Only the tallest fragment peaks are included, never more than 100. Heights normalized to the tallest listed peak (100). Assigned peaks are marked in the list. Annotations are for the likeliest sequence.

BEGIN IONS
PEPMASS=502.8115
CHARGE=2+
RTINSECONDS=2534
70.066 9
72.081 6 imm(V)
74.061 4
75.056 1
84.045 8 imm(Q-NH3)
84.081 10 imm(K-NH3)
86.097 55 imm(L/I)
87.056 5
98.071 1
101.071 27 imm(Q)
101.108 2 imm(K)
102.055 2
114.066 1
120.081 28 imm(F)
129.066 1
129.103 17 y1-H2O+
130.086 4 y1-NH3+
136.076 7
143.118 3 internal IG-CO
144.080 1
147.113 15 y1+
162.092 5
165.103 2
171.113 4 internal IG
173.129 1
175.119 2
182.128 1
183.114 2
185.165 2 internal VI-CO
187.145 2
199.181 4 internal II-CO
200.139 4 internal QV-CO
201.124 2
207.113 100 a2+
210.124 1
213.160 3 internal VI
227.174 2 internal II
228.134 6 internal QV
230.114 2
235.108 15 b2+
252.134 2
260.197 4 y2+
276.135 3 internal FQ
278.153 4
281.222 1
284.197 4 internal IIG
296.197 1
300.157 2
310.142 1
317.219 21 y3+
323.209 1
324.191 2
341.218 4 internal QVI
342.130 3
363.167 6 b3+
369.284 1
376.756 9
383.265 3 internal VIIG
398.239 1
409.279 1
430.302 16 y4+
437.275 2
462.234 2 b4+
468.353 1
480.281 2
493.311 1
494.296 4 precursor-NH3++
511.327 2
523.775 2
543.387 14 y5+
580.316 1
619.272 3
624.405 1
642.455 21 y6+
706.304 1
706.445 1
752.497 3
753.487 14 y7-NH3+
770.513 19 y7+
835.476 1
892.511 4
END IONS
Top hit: SFQVIIGLK (confident)
PTMs: none | Theoretical neutral mass: 1003.6066 Da | Mass error: +1.8 ppm | Matched intensity: 80% | Bonds covered: 7 of 8 | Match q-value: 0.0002 | Protein: PTS system maltose-specific EIICB component (glvC, B0MHX6) | Protein positions: 498-506 | Precursor neutral mass: 1003.608 Da | Order taken from the database: S1-F2

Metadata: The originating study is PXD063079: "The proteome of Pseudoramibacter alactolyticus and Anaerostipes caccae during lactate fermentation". Organisms in this study: Anaerostipes caccae and Pseudoramibacter alactolyticus. Sample conditions: material: cells; time: mid-exponential phase. The peptides result from digestion with trypsin. Data were collected with HCD fragmentation on Q Exactive.